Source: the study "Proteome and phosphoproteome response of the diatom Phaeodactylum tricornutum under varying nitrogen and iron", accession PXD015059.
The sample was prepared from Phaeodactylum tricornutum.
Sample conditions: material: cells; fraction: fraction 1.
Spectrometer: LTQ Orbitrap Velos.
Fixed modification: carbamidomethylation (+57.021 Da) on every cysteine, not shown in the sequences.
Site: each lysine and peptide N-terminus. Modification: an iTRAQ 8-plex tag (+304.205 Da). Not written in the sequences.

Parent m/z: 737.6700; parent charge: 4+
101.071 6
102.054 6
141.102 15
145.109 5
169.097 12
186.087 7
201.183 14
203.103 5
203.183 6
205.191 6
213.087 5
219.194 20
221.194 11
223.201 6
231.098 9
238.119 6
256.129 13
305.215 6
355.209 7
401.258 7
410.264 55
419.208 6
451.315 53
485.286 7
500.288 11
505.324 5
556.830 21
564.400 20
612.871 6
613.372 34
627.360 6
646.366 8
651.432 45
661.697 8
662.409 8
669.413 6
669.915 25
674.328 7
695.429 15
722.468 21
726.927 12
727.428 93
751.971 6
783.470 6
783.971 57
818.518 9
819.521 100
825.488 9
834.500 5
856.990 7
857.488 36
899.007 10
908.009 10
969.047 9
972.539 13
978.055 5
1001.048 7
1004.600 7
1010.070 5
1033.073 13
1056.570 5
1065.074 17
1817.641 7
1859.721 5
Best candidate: M(+15.99)KDLLLDLM(+15.99)TEGQPASIK - 99%
Modified residues: oxidation on M1 and oxidation on M9; Calculated mass: 2946.6538 Da; Error: -1.0 ppm
Fragment ions:
101.071 6 imm(Q)
102.054 6 imm(E)
141.102 15 int. PA-CO
145.109 5 ?
169.097 12 int. PA
186.087 7 int. GQ
201.183 14 ?
203.103 5 int. TE-CO
203.183 6 ?
205.191 6 ?
213.087 5 int. TE-H2O
219.194 20 ?
221.194 11 ?
223.201 6 ?
231.098 9 int. TE
238.119 6 int. PAS-H2O
256.129 13 int. PAS
305.215 6 intact tag
355.209 7 ?
401.258 7 y5-H2O++
410.264 55 y5++
419.208 6 ?
451.315 53 y1
485.286 7 ?
500.288 11 b3++
505.324 5 ?
556.830 21 b4++
564.400 20 y2
612.871 6 ?
613.372 34 b5++
627.360 6 ?
646.366 8 ?
651.432 45 y3
661.697 8 ?
662.409 8 ?
669.413 6 ?
669.915 25 b6++
674.328 7 ?
695.429 15 ?
722.468 21 y4
726.927 12 ?
727.428 93 b7++
751.971 6 ?
783.470 6 ?
783.971 57 b8++
818.518 9 ?
819.521 100 y5
825.488 9 ?
834.500 5 ?
856.990 7 ?
857.488 36 b9++
899.007 10 b10-H2O++
908.009 10 b10++
969.047 9 ?
972.539 13 b11++
978.055 5 ?
1001.048 7 b12++
1004.600 7 y7
1010.070 5 ?
1033.073 13 ?
1056.570 5 ?
1065.074 17 b13++
1817.641 7 ?
1859.721 5 ?